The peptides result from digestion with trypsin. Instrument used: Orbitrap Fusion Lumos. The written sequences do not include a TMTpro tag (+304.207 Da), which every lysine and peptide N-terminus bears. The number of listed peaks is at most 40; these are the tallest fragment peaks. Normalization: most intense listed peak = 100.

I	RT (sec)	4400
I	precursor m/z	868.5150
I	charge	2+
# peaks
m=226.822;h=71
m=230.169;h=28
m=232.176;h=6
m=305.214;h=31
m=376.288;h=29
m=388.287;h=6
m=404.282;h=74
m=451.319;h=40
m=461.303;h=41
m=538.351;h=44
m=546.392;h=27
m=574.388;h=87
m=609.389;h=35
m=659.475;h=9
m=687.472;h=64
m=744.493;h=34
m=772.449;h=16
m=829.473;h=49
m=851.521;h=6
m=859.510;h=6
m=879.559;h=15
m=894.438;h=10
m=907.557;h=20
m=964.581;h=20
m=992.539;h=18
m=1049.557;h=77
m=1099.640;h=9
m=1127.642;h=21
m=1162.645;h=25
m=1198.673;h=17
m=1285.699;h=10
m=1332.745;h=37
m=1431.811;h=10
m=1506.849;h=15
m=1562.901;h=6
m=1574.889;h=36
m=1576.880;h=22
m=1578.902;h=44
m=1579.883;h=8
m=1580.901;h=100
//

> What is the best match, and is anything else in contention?
  VGLIGYGYASK | very high, 99%

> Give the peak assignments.
305.214 is cleaved tag, 376.288 is a1+, 404.282 is b1+, 451.319 is y1+, 461.303 is b2+, 538.351 is y2+, 546.392 is a3+, 574.388 is b3+, 609.389 is y3+, 659.475 is a4+, 687.472 is b4+, 744.493 is b5+, 772.449 is y4+, 829.473 is y5+, 859.510 is parent-H2O++, 879.559 is a6+, 907.557 is b6+, 964.581 is b7+, 992.539 is y6+, 1049.557 is y7+, 1099.640 is a8+, 1127.642 is b8+, 1162.645 is y8+, 1198.673 is b9+, 1285.699 is b10+, 1332.745 is y10+

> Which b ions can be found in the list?
b1, b2, b3, b4, b5, b6, b7, b8, b9 and b10.